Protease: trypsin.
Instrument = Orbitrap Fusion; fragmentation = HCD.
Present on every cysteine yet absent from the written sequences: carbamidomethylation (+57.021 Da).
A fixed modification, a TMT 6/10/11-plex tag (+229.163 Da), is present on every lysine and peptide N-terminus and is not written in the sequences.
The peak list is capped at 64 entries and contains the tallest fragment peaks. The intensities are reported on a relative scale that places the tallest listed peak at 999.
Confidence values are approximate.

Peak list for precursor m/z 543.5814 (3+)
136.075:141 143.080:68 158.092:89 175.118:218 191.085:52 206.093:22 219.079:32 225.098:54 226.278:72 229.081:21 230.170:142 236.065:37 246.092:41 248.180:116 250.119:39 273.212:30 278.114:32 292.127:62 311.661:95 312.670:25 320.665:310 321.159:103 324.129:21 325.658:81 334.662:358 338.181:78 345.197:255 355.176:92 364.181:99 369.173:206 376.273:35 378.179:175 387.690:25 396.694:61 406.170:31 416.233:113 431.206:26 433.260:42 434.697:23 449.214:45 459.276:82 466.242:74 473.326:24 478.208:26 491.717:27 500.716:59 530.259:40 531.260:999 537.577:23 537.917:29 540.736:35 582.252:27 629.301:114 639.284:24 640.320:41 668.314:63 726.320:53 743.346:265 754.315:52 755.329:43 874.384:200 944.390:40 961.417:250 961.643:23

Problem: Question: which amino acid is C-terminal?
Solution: Arginine (R)

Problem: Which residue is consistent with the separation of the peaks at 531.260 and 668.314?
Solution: Gap: 137.054 | Match: histidine (H) | Residue mass: 137.059

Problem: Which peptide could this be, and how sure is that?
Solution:
* N[+0.9840]ADHSMNYQYR - 99%

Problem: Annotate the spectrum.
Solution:
ion	m/z
y1	175.118
y2	338.181
y3	466.242
y4	629.301
y5	743.346
y6	874.384
y7	961.417
b1	345.197
b2	416.233
b3	531.260
b4	668.314
b4^2	334.662
b5^2	378.179
b7^2	500.716
b8^2	582.252
y1-17	158.092
y3-17	449.214
y5-17	726.320
y7-17	944.390
y8-18^2	540.736
b4-18^2	325.658
b5-18^2	369.173
b6-18^2	434.697
b7-18^2	491.717
a4	640.320
parent-18^3	537.577
internal SM-28	191.085
internal SM	219.079
internal HS	225.098
internal MN	246.092
internal NY-28	250.119
internal NY	278.114
internal YQ	292.127
internal ADH	324.129
internal NYQ	406.170
imm Y	136.075
whole tag	230.170

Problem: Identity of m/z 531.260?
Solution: m/z 531.260 is due to b3, that is, the first 3 residues (NAD), charge 1+.

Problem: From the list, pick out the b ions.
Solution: b1, b2, b3, b4, b5, b7 and b8.